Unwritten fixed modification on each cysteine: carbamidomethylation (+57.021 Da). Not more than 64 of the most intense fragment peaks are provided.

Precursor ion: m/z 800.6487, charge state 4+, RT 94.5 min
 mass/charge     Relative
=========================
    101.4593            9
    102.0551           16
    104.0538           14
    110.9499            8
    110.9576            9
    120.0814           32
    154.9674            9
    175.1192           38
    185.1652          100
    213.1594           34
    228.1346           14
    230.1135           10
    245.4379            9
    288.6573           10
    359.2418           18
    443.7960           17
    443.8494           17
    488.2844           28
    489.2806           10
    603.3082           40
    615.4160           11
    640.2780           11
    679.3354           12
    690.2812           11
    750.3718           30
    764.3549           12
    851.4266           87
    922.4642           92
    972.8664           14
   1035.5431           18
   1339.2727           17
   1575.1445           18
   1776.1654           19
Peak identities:
102.06: E immonium
104.05: M immonium
120.08: F immonium
175.12: y1
185.17: a2
213.16: b2
228.13: int. LN
230.11: int. ASA
359.24: y3
488.28: y4
603.31: y5
750.37: y6
764.35: b7
851.43: y7
922.46: y8
1035.54: y9
Proposed peptides:
* VIFDMTGVTALNIASAMNGEELATFDELAR, high, 90%
Calculated mass: 3198.5577 Da; Precursor error: +2.5 ppm; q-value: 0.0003; Protein match: Chemotaxis protein CheX (cheX, A0A0B7GUY3); Location: 56-85; Observed mass: 3198.566 Da

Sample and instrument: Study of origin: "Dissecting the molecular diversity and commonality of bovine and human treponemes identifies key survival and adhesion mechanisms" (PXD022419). Sample conditions: material: cell pellet. The sample was digested using trypsin. Which instrument? Q Exactive.